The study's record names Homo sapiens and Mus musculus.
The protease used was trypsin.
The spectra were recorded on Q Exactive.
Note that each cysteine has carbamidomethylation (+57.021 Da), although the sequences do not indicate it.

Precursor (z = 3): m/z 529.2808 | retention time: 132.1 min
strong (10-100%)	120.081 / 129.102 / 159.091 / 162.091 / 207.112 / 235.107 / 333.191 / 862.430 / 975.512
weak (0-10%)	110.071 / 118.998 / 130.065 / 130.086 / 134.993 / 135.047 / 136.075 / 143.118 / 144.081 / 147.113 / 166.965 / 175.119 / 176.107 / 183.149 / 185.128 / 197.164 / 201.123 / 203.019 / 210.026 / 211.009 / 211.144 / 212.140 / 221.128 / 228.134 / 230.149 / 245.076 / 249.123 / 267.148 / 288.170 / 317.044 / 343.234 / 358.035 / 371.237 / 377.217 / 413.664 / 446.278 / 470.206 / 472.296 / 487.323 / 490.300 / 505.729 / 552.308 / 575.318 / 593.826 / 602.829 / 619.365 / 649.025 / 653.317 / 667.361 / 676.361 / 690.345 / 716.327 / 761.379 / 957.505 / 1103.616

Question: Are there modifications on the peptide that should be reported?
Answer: No.

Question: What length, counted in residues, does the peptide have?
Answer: It has 13 residues.

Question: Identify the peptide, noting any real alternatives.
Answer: SFFTKLTADELWK (99%)

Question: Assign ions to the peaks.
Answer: 120.081 -> F immonium, 129.102 -> y1-H2O, 130.086 -> y1-NH3, 147.113 -> y1, 159.091 -> W immonium, 207.112 -> a2, 212.140 -> internal TK-H2O, 221.128 -> internal FT-CO, 230.149 -> internal TK, 235.107 -> b2, 245.076 -> internal DE, 249.123 -> internal FT, 333.191 -> y2, 343.234 -> internal TKL, 377.217 -> internal FTK, 446.278 -> y3, 490.300 -> internal FTKL, 552.308 -> y9(2+), 575.318 -> y4, 593.826 -> y10-H2O(2+), 602.829 -> y10(2+), 667.361 -> y11-H2O(2+), 676.361 -> y11(2+), 690.345 -> y5, 761.379 -> y6, 862.430 -> y7, 957.505 -> y8-H2O, 975.512 -> y8, 1103.616 -> y9

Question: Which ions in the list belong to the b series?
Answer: b2.